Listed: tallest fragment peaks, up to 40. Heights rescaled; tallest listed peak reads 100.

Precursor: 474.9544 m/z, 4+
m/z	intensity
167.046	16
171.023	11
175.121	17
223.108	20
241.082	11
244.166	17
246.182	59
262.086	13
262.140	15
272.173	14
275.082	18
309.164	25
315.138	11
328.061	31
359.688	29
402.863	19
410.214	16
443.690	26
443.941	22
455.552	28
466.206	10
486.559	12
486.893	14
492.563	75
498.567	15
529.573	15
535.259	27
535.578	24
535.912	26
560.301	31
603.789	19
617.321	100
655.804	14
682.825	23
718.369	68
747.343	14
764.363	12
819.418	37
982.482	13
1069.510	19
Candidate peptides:
* NC[Carbamidomethyl]EEGTHSYTTGC[Carbamidomethyl]RPK - 0.99
Matched intensity: 52%
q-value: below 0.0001
Precursor neutral mass: 1895.788 Da
Order not fixed by the main ion series: N1-C2, G5-T6, C13-R14, P15-K16
Assigned peaks: y5 (617.321), y6 (718.369), y7 (819.418), y4 (560.301), y6++ (359.688), y12+++ (455.552), y9++ (535.259), y5++ (309.164), y12++ (682.825), y10++ (603.789), y9 (1069.510), y10+++ (402.863), b2 (275.082), y2 (244.166), y7++ (410.214), y13+++ (498.567), y13++ (747.343), y8 (982.482)

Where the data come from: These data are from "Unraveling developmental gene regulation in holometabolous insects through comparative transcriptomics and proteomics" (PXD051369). The sample is from Bombyx mori. Peptides were produced with trypsin as the protease. MS instrument: Orbitrap Exploris 480 | fragmentation: HCD.